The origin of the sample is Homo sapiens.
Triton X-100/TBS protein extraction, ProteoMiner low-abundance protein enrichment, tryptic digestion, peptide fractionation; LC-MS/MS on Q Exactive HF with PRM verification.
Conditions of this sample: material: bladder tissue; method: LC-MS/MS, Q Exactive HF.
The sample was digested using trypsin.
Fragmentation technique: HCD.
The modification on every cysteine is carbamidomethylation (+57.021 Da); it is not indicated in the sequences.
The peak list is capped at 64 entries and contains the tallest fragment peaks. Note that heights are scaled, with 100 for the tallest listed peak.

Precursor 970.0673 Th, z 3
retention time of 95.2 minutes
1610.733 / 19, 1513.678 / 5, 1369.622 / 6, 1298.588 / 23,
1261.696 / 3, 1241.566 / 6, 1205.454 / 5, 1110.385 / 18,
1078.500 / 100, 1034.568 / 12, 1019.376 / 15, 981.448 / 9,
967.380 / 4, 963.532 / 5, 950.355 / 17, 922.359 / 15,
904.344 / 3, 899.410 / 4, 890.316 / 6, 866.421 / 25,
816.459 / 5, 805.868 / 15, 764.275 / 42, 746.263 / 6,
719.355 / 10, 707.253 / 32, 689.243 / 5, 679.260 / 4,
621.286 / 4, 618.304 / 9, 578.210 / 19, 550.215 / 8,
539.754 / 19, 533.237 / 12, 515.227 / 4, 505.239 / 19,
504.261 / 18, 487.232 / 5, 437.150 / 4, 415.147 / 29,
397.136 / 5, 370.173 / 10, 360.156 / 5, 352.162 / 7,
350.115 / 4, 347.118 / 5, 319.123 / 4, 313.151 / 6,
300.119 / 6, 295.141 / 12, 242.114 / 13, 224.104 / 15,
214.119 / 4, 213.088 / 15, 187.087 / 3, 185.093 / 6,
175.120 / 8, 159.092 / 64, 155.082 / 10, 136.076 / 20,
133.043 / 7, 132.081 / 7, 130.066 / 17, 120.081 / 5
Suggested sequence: [Acetyl]-DGSDYEGWCWPGSAGYPDFTNPTMR
Conf.: fairly high
Calculated mass: 2907.1541 Da
Precursor mass error: +8.9 ppm
Explained intensity: 59%
Cleavages seen: 12 of 24
Protein: Neutral alpha-glucosidase AB (GANAB, Q14697)
Species: Homo sapiens
Labelled peaks:
mz,ion
1078.500,y9
159.092,imm(W)
866.421,y7
1298.588,y11
136.076,imm(Y)
1610.733,y15
539.754,y9^2
504.261,y4
213.088,internal-PD
805.868,y15^2
224.104,internal-PGS-H2O
242.114,internal-PGS
295.141,internal-TNP-H2O
533.237,internal-PGSAGY
370.173,internal-PGSAG
719.355,y6
155.082,internal-PG
618.304,y5
981.448,y8
175.120,y1
133.043,imm(C(cam))
1369.622,y12
1241.566,y10
185.093,internal-PD-CO
313.151,internal-TNP
120.081,imm(F)
487.232,y4-NH3
1513.678,y14
347.118,internal-WC
360.156,internal-PDF
621.286,y10^2
319.123,internal-WC-CO